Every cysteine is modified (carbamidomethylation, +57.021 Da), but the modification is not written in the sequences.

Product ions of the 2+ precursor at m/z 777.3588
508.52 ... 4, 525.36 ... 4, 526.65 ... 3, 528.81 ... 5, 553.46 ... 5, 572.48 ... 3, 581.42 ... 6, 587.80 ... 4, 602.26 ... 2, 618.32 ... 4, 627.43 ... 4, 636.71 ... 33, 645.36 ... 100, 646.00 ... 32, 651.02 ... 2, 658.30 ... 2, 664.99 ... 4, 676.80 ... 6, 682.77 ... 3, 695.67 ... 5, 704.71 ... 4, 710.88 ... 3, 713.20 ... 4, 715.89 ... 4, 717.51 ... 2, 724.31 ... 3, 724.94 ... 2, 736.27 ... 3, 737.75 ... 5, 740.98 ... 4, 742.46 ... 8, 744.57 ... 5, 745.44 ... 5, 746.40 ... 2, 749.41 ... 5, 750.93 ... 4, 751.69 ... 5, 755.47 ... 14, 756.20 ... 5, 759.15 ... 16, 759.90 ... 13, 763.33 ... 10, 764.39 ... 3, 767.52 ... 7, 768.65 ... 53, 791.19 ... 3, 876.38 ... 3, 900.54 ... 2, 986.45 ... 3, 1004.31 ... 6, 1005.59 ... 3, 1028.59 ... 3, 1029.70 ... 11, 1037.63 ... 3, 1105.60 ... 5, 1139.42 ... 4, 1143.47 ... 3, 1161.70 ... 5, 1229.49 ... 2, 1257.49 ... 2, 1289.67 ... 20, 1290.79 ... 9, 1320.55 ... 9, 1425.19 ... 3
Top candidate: YTPSTGALSEQYSK + a sodium ion in place of a proton (+21.982 Da) (site open) (prob. 0.90)
Taxon: Serendipita vermifera; Neutral mass: 1552.703 Da
Fragment matches:
- y4, 525.36
- y12^2, 645.36
- y5-H2O, 658.30
- y6-H2O, 745.44
- y6, 763.33
- y6 13C, 764.39
- parent-H2O^2, 768.65
- y7, 876.38
- y9-H2O, 986.45
- b10, 1029.70
- y10, 1105.60
- y12, 1289.67
- y12 13C, 1290.79
- b12, 1320.55

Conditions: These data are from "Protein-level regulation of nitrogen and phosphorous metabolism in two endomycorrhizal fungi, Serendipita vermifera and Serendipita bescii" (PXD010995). The origin of the sample is Serendipita vermifera MAFF 305830. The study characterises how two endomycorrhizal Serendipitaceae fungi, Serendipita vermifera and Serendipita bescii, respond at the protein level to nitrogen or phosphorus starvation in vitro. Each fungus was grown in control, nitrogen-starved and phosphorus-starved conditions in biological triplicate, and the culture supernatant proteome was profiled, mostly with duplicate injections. Experimental condition: method: 2D LC-MS/MS, LTQ Orbitrap. The peptides result from digestion with trypsin. Fragment masses are of low resolution, good to about 0.5 m/z.